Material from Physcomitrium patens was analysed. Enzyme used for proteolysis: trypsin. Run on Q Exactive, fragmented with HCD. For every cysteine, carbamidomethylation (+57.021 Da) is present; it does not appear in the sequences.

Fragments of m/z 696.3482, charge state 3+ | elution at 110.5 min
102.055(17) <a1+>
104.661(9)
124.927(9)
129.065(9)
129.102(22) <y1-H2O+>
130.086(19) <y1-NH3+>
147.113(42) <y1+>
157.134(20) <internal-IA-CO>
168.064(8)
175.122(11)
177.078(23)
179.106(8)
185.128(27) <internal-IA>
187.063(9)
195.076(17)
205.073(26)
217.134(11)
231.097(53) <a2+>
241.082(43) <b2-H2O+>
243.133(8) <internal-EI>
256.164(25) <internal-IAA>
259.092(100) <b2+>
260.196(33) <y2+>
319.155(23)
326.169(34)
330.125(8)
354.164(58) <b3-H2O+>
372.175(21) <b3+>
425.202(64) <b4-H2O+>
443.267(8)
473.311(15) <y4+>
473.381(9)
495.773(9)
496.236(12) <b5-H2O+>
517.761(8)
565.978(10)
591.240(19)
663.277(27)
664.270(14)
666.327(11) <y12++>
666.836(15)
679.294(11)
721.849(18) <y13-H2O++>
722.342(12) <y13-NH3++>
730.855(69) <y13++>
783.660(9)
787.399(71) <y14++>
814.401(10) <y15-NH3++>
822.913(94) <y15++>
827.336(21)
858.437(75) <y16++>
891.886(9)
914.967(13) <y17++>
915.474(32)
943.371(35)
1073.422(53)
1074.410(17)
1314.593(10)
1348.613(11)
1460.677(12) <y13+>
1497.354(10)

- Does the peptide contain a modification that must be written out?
  No reportable modification.

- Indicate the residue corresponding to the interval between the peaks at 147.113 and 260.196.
  Peak-to-peak difference 113.083; matches leucine or isoleucine (L/I), residue mass 113.084.

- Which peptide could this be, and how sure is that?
  EEIAAIENGEASREDNVLK, probability 99%

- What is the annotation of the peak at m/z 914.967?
  The peak at m/z 914.967 is the ion y17++, which here means the last 17 residues (IAAIENGEASREDNVLK), charge 2+.